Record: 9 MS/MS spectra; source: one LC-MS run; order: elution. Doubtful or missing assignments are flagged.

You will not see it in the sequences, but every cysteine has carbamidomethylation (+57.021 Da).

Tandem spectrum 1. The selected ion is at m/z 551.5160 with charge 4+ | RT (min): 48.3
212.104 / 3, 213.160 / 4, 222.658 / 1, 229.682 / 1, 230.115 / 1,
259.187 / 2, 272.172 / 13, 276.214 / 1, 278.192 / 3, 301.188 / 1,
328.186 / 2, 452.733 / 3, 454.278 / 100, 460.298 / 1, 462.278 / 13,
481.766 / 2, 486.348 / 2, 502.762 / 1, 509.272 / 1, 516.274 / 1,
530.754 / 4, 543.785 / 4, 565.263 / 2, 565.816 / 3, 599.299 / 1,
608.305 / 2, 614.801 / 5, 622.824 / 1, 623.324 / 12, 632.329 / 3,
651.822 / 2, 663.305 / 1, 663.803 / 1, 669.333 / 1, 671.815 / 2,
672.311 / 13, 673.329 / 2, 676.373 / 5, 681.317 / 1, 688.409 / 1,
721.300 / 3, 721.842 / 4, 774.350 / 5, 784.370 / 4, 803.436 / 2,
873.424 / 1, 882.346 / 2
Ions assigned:
y3 2+ +TR[Label:13C(6)]R[Label:13C(6)] 222.658
y7 2+ 452.733
y8 2+ +I 509.272
b2 +LR[Label:13C(6)] 276.214
b4 +PI 486.348
b6 +SD 688.409
b7 +D 803.436
y9-H3PO4 2+ 543.785
y10-H3PO4 2+ 608.305
y11-H3PO4 2+ 651.822
b2-NH3 259.187
b5-H2O 2+ 278.192
Top candidate: LR[Label:13C(6)]PISDDSES[Phospho]IEESDTR[Label:13C(6)]R[Label:13C(6)]
Assignment confidence: strong, 85%
Precursor error: +2.2 ppm | Matched intensity: 10% | Bond coverage: 7 of 17 | From protein: Centromere protein U (CENPU, Q71F23) | Species: Homo sapiens

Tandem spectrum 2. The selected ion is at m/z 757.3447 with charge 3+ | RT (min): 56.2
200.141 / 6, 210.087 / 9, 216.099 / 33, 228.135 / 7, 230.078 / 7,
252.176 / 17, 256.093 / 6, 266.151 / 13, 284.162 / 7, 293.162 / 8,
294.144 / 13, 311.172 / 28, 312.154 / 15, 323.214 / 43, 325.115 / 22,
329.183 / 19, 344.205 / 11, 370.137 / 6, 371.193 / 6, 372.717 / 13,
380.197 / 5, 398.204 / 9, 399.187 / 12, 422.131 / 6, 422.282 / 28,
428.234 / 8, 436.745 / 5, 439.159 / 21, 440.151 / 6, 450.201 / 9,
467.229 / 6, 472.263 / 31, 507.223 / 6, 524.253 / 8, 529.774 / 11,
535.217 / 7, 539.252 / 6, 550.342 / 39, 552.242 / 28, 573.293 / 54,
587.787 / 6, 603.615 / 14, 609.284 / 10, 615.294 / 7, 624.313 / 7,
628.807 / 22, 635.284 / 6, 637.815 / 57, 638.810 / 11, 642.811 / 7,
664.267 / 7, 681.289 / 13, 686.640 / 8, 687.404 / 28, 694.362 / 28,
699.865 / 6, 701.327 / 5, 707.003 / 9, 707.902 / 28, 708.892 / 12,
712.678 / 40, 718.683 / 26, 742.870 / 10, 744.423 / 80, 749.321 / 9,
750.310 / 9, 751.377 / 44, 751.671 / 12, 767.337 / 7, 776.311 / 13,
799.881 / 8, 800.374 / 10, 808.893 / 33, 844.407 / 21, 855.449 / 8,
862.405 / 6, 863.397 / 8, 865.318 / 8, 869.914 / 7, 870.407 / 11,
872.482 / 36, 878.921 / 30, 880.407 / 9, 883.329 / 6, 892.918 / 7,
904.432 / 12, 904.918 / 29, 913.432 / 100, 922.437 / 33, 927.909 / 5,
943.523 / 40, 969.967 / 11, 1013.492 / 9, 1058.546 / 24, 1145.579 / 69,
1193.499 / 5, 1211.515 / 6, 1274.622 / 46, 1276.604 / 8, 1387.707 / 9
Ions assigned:
y2 +AR[Label:13C(6)] 252.176
y3 +A 323.214
y4 +V 422.282
y5 +Q 550.342
y6 +H 687.404
y6 2+ 344.205
y7 +G 744.423
y7 2+ 372.717
y8 +Q 872.482
y8 2+ 436.745
y9 +A 943.523
y9 2+ 472.263
y10 +D 1058.546
y10 2+ 529.774
y11 +S 1145.579
y11 2+ 573.293
y12 +E 1274.622
y12 2+ 637.815
y13 +L 1387.707
y13 2+ 694.362
y14 2+ +N 751.377
y15 2+ +D 808.893
y16 2+ +A 844.407
y17 2+ +S[Phospho] 927.909
b2 +QS 216.099
b3 +L 329.183
b8 883.329
y8-NH3 855.449
y8-NH3 2+ 428.234
y12-H2O 2+ 628.807
y14-NH3 2+ 742.870
y15-H2O 2+ 799.881
y15-NH3 2+ 800.374
y17-H3PO4 2+ 878.921
y18-H3PO4 2+ 922.437
b3-H2O 311.172
b3-NH3 312.154
b4-H2O 398.204
b4-NH3 399.187
b8-H2O 865.318
precursor-NH3 3+ 751.671
int(NL-CO) 200.141
int(NL) 228.135
int(DN) 230.078
int(LSS[Phospho]A) 439.159
Top candidate: QSLSS[Phospho]ADNLESDAQGHQVAAR[Label:13C(6)]
Assignment confidence: very strong, 99%
Precursor error: +2.4 ppm | Matched intensity: 62% | Bond coverage: 18 of 20 | From protein: Brefeldin A-inhibited guanine nucleotide-exchange protein 2 (ARFGEF2, Q9Y6D5) | Species: Homo sapiens

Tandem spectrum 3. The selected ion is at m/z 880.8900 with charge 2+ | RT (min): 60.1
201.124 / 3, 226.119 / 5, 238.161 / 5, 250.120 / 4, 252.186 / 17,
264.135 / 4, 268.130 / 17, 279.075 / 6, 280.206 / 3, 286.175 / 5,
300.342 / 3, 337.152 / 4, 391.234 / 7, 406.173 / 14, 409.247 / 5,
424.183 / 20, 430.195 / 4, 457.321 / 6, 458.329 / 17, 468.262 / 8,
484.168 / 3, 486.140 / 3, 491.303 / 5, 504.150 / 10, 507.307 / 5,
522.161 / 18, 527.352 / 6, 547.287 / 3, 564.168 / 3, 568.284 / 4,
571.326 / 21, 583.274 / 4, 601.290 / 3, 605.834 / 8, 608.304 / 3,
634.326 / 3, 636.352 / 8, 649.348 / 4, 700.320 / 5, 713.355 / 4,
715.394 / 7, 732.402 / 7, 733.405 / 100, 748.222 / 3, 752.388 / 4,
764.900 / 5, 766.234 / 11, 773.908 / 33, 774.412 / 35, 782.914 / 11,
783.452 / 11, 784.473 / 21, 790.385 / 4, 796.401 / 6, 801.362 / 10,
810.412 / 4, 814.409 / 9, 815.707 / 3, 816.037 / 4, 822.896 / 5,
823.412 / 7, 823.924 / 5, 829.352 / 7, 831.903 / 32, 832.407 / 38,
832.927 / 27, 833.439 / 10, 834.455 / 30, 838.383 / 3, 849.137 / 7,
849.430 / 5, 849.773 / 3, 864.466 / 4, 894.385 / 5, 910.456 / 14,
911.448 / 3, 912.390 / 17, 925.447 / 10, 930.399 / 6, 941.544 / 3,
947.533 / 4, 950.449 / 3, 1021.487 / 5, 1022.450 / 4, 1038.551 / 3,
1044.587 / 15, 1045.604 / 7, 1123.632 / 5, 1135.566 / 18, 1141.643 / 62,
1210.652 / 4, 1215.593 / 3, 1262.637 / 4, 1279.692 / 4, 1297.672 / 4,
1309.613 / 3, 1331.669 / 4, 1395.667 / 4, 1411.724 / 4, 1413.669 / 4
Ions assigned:
y2 +TK[Label:2H(4)] 252.186
y4 +SE 468.262
y6 +PA 636.352
y7 +P 733.405
y8 +T 834.455
y9 +I 947.533
y10 +P 1044.587
y11 +P 1141.643
y11 2+ 571.326
y13 +SS[Phospho] 1395.667
y15 2+ +PS 790.385
b2 +T[Phospho]P 279.075
y7-H2O 715.394
y11-H2O 1123.632
y12-H3PO4 1210.652
y12-H3PO4 2+ 605.834
y13-H3PO4 2+ 649.348
b3-H3PO4 268.130
b5-H3PO4 522.161
b8-H3PO4 829.352
b9-H3PO4 930.399
precursor-H3PO4 2+ 831.903
int(PPIT) 409.247
int(PPASET) 583.274
precursor-H3PO4 2+ 13C 832.407
Top candidate: T[Phospho]PSSS[Phospho]PPITPPASETK[Label:2H(4)]
Assignment confidence: very strong, 98%
Precursor error: +1.9 ppm | Matched intensity: 45% | Bond coverage: 11 of 15 | From protein: Denticleless protein homolog (DTL, Q9NZJ0) | Species: Homo sapiens

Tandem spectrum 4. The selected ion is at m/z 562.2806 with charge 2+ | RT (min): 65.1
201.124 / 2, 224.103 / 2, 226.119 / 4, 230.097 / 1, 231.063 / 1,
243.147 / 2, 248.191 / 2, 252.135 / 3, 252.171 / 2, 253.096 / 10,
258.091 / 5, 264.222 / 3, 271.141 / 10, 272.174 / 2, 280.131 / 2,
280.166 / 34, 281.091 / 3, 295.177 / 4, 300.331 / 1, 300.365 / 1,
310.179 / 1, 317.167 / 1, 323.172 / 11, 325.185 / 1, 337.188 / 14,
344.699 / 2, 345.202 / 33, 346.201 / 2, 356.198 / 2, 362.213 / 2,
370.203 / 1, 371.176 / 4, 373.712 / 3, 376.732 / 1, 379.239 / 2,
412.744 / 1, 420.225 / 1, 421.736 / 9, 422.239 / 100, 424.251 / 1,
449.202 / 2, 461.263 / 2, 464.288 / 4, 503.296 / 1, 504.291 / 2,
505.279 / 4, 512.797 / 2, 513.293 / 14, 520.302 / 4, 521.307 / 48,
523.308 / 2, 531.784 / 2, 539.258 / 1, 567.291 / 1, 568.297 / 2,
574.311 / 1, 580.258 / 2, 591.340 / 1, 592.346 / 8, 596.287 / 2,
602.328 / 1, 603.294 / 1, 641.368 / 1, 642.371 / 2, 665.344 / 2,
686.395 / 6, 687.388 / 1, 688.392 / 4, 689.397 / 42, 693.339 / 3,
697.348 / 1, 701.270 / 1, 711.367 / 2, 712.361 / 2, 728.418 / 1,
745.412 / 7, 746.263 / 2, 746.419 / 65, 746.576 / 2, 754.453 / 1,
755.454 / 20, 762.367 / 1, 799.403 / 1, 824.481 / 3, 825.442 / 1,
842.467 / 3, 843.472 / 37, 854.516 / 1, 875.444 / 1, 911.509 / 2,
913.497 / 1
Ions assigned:
y2 +LK[Label:2H(4)] 264.222
y3 +C 424.251
y4 +P 521.307
y5 +A 592.346
y6 +P 689.397
y6 2+ 345.202
y7 +G 746.419
y7 2+ 373.712
y8 +P 843.472
y8 2+ 422.239
b2 +S[Phospho]L 281.091
y4-H2O 503.296
b3-H3PO4 280.166
b4-H3PO4 337.188
b6-H3PO4 505.279
b7-H3PO4 602.328
b8-H3PO4 762.367
b9-H3PO4 875.444
a2 253.096
precursor-H3PO4 2+ 513.293
int(GPA) 226.119
int(PC-CO) 230.097
int(PGP) 252.135
int(PC) 258.091
int(PGPA) 323.172
int(PCL) 371.176
int(PGPAP) 420.225
int(PGPAPC) 580.258
Top candidate: S[Phospho]LPGPAPCLK[Label:2H(4)]
Assignment confidence: very strong, 99%
Precursor error: +1.8 ppm | Matched intensity: 74% | Bond coverage: 7 of 9 | From protein: AMP deaminase 2 (AMPD2, Q01433) | Species: Homo sapiens

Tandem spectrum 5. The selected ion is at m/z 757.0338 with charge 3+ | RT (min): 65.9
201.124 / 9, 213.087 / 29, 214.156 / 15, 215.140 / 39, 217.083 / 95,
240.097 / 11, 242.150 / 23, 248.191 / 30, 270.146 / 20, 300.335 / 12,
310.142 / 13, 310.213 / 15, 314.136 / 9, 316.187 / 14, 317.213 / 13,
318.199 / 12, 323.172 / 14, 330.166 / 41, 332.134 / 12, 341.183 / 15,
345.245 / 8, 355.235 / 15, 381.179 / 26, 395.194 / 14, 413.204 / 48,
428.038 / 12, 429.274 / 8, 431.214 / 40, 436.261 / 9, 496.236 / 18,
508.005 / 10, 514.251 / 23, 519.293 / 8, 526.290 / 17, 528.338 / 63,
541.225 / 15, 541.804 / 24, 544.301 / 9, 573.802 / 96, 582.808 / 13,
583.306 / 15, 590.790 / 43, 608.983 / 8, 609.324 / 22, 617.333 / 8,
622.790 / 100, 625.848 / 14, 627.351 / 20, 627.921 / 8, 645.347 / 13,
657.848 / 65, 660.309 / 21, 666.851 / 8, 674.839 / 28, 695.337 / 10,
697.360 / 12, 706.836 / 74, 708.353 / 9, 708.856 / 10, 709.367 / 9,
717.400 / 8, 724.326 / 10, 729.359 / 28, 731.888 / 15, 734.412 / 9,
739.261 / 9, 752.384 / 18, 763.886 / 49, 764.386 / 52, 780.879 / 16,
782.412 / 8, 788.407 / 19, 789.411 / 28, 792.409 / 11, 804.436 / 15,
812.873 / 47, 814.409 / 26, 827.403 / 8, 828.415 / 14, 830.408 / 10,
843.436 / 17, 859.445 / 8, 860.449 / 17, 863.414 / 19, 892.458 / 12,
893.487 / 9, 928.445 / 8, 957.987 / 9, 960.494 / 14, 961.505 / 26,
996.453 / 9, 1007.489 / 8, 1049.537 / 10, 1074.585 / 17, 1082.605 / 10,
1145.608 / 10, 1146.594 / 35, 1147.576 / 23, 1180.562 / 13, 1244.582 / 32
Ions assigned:
y2 +HR[Label:13C(6)] 318.199
y4 +PL 528.338
y5 +S[Phospho] 695.337
y10 1244.582
y10 2+ 622.790
y12 2+ +PA 706.836
y14 2+ +PD 812.873
b2 +SE 217.083
b3 +L 330.166
b4 +T 431.214
b5 +L 544.301
b6 +T 645.347
y6-H3PO4 734.412
y9-H3PO4 1049.537
y10-H3PO4 1146.594
y10-H3PO4 2+ 573.802
y10-CH4SO 2+ 590.790
y11-H3PO4 2+ 609.324
y12-H3PO4 2+ 657.848
y12-CH4SO 2+ 674.839
y14-H3PO4 2+ 763.886
y14-CH4SO 2+ 780.879
y15-H3PO4 2+ 814.409
b4-H2O 413.204
b5-H2O 526.290
int(PD) 213.087
int(LT) 215.140
int(PDP) 310.142
int(TPD) 314.136
int(TLT) 316.187
int(PDPA) 381.179
int(LTLT) 429.274
y14-H3PO4 2+ 13C 764.386
Top candidate: SELTLTPDPAPPM[Oxidation]AHS[Phospho]PLHR[Label:13C(6)]
Assignment confidence: very strong, 99%
Precursor error: +4.0 ppm | Matched intensity: 56% | Bond coverage: 10 of 19 | From protein: Sphingosine kinase 2 (SPHK2, Q9NRA0) | Species: Homo sapiens

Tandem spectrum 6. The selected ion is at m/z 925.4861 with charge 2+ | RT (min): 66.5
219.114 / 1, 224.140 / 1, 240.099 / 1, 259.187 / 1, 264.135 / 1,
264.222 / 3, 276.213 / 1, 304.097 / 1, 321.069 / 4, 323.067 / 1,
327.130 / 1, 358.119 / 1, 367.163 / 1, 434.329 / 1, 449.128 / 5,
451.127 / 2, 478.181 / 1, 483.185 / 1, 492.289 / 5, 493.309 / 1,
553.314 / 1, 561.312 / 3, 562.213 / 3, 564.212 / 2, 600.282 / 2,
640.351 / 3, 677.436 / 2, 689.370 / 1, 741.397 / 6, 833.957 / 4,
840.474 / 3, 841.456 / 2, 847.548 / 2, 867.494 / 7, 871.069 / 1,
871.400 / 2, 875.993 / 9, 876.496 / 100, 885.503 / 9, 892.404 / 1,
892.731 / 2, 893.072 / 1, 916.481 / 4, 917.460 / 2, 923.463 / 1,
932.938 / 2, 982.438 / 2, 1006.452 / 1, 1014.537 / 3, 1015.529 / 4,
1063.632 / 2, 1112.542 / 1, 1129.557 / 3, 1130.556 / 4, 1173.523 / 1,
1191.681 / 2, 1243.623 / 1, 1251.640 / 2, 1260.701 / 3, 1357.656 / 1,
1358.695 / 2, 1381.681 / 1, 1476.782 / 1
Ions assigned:
y4 493.309
y6 +AI 677.436
y8 +AV 847.548
y10 +SE 1063.632
y11 +Q 1191.681
y12 +S[Phospho] 1358.695
b2 +LR[Label:13C(6)] 276.213
b4 +TD 492.289
b10 1173.523
b12 +AI 1357.656
y12-H3PO4 1260.701
y14-H3PO4 1476.782
b2-NH3 259.187
b5-H3PO4 561.312
b6-H3PO4 689.370
precursor-H3PO4 2+ 876.496
precursor-H2O 2+ 916.481
Top candidate: LR[Label:13C(6)]TDS[Phospho]QSEAVAIQAIR[Label:13C(6)]
Assignment confidence: moderate, 80%

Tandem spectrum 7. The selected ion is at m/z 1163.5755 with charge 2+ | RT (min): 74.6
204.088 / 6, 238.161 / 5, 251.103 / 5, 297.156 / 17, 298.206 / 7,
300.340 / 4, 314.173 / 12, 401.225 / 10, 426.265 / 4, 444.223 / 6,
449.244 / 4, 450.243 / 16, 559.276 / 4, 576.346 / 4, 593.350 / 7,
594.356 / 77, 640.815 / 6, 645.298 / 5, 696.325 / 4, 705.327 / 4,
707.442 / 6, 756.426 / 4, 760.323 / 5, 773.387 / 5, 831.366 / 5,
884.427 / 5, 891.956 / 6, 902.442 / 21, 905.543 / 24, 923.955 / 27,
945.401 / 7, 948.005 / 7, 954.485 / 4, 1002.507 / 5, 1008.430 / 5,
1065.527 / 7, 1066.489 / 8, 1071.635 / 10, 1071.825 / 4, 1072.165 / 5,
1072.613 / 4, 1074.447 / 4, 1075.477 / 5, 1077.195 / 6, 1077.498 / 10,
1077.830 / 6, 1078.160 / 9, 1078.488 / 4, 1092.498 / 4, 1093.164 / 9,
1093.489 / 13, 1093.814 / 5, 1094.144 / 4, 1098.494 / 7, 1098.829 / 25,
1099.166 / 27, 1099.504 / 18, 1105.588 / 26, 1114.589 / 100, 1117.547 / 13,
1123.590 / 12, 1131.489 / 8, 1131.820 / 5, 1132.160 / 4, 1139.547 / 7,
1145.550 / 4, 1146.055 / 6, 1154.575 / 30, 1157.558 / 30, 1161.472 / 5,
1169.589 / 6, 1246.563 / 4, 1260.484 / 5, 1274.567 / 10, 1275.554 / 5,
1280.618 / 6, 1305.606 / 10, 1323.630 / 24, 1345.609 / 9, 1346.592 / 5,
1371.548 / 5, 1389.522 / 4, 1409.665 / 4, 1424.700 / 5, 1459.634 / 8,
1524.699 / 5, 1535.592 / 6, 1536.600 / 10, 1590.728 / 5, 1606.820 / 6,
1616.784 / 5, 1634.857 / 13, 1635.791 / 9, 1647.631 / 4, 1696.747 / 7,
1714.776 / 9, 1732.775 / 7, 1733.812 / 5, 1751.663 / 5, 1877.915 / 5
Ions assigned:
y2 +FK[Label:2H(4)] 298.206
y3 +Q 426.265
y5 +PA 594.356
y6 +L 707.442
y8 +PT 905.543
y10 +PS[Phospho] 1169.589
y13 +PSA 1424.700
b4 450.243
b7 +PPE 773.387
b8 +E 902.442
b11 +PSA 1157.558
b16 1732.775
y10-H3PO4 1071.635
b8-H2O 884.427
b11-H2O 1139.547
b13-H3PO4 1323.630
b16-H2O 1714.776
precursor-H3PO4 2+ 1114.589
precursor-H2O 2+ 1154.575
int(PAQ) 297.156
int(PAQF) 444.223
Top candidate: EASR[Label:13C(6)]PPEEPSAPS[Phospho]PTLPAQFK[Label:2H(4)]
Assignment confidence: strong, 90%
Precursor error: +3.3 ppm | Matched intensity: 42% | Bond coverage: 9 of 20 | From protein: Negative elongation factor A (NELFA, Q9H3P2) | Species: Homo sapiens

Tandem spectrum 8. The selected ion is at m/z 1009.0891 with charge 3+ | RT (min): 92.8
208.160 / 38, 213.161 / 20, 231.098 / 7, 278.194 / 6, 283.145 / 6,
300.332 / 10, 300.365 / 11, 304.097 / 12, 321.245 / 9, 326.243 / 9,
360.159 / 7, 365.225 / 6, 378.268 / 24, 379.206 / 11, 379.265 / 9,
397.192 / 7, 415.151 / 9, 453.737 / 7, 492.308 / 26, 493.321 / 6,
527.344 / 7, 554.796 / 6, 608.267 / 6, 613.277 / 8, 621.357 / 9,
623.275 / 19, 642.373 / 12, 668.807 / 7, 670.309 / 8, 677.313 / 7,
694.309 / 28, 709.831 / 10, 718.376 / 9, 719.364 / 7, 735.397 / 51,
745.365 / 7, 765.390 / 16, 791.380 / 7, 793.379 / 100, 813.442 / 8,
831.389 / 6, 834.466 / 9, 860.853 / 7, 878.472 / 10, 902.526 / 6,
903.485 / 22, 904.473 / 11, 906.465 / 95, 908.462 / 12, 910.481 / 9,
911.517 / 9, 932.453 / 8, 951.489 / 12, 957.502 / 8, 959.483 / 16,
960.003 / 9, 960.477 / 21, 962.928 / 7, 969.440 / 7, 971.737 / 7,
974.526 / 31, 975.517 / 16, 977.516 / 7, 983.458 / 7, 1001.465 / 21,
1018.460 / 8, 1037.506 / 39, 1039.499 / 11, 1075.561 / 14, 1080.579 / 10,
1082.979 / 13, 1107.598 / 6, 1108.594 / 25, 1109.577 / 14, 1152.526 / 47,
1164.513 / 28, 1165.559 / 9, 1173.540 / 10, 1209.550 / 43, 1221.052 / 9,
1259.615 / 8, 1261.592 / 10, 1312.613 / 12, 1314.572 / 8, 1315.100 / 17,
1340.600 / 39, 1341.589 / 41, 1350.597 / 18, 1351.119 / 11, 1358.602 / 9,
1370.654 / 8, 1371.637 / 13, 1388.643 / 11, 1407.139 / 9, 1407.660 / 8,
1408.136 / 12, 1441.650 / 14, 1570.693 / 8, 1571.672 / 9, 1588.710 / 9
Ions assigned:
y2 +GK[Label:2H(4)] 208.160
y3 +L 321.245
y4 +G 378.268
y5 +N 492.308
y6 +E 621.357
y7 +N 735.397
y8 +V 834.466
y9 +S[Phospho] 1001.465
y11 +TA 1173.540
b3 +R[Label:13C(6)]TD 379.206
b5 +ED 623.275
b6 +A 694.309
b7 +V 793.379
b7 2+ 397.192
b8 +L 906.465
b8 2+ 453.737
b9 +M 1037.506
b10 +D 1152.526
b11 +G 1209.550
b12 +M 1340.600
b13 +T 1441.650
b14 +E 1570.693
y7-NH3 718.376
y9-H3PO4 903.485
y9-H2O 983.458
y10-H3PO4 974.526
y11-H3PO4 1075.561
a7 765.390
a8 878.472
int(VL) 213.161
int(TE) 231.098
int(MDG) 304.097
int(LMD) 360.159
Top candidate: R[Label:13C(6)]TDEDAVLMDGMTES[Phospho]DTAS[Phospho]VNENGLGK[Label:2H(4)]
Assignment confidence: strong, 95%
Precursor error: +2.6 ppm | Matched intensity: 54% | Bond coverage: 20 of 26 | From protein: Isoform 2 of RNA-binding protein FXR1 (FXR1, P51114-2) | Species: Homo sapiens

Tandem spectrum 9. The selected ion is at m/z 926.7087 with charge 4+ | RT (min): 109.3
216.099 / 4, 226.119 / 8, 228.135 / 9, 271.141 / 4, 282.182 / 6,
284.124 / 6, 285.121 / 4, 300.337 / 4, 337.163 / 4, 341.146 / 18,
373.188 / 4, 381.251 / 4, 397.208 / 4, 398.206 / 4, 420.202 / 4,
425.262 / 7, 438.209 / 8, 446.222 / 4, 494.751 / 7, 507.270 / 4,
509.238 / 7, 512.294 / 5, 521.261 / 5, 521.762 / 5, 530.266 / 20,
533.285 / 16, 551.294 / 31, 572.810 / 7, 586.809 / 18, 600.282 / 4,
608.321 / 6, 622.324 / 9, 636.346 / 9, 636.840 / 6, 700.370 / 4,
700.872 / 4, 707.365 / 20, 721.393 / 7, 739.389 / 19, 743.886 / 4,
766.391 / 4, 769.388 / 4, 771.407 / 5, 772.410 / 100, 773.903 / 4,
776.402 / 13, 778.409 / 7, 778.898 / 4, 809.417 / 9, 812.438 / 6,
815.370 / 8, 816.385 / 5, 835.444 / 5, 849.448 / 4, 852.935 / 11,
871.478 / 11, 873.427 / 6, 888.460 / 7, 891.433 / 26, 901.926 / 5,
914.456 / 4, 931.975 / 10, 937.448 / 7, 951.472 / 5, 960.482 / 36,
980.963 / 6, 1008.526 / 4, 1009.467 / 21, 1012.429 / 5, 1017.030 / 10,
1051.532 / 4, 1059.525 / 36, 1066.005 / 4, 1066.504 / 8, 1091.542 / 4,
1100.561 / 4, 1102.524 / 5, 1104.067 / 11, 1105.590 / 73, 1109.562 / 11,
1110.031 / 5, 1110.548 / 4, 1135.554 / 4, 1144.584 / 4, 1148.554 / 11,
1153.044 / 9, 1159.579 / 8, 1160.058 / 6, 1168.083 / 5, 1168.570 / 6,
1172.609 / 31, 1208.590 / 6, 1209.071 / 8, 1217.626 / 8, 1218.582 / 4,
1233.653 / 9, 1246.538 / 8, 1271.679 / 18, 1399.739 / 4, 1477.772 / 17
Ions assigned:
y3 +PFR[Label:13C(6)] 425.262
y4 +S 512.294
y6 +PY 772.410
y7 +V 871.478
y8 +H 1008.526
y9 +P 1105.590
y10 +Q 1233.653
y12 +PF 1477.772
y12 2+ 739.389
y15 2+ +SAS[Phospho] 901.926
y16 2+ +A 937.448
y17 2+ +S 980.963
y18 2+ +G 1009.467
y19 2+ +L 1066.005
y21 2+ +SS 1153.044
b3 +AQH 337.163
b4 +T 438.209
b5 +L 551.294
b7 +PQ 776.402
b8 +D 891.433
b8 2+ 446.222
b9 2+ +P 494.751
b10 +A 1059.525
b10 2+ 530.266
b11 +I 1172.609
b11 2+ 586.809
b12 +V 1271.679
b12 2+ 636.346
b13 +Q 1399.739
b13 2+ 700.370
b14 2+ +S 743.886
y10-H2O 2+ 608.321
y13-H3PO4 2+ 773.903
y14-H3PO4 2+ 809.417
y15-H3PO4 2+ 852.935
y16-H3PO4 2+ 888.460
y17-H3PO4 2+ 931.975
y18-H3PO4 2+ 960.482
y19-H3PO4 2+ 1017.030
y21-H3PO4 2+ 1104.067
y22-H3PO4 2+ 1168.083
y23-H3PO4 2+ 1217.626
b4-H2O 420.202
b5-H2O 533.285
b8-H2O 873.427
b10-H2O 2+ 521.261
b15-H2O 2+ 778.409
b15-NH3 2+ 778.898
b16-NH3 2+ 835.444
int(QS) 216.099
int(PQ) 226.119
int(VQ) 228.135
int(PAI) 282.182
int(DPA) 284.124
int(PQD) 341.146
int(PFQ) 373.188
int(PAIV) 381.251
int(DPAI) 397.208
int(PQDPA) 509.238
int(PQDPAI) 622.324
b10-H2O 2+ 13C 521.762
b13 2+ 13C 700.872
y19 2+ 13C 1066.504
Top candidate: AQHTLPQDPAIVQSSLGSASAS[Phospho]PFQPHVPYSPFR[Label:13C(6)]
Assignment confidence: very strong, 99%
Precursor error: +3.5 ppm | Matched intensity: 79% | Bond coverage: 24 of 33 | From protein: Protein LSM14 homolog B (LSM14B, Q9BX40) | Species: Homo sapiens

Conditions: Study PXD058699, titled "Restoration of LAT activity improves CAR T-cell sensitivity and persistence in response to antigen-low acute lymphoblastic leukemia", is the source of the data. The sample is from Homo sapiens. Sample details: strain: Jurkat (CD22BBz CAR clone) co-incubated with NALM6; material: cells; time: 15 min co-incubation; extract: phosphopeptides (TiO2 and Fe-NTA enrichment); fraction: high pH fraction 11. Digestion protease: trypsin. Spectra were recorded on Q Exactive HF-X using HCD fragmentation.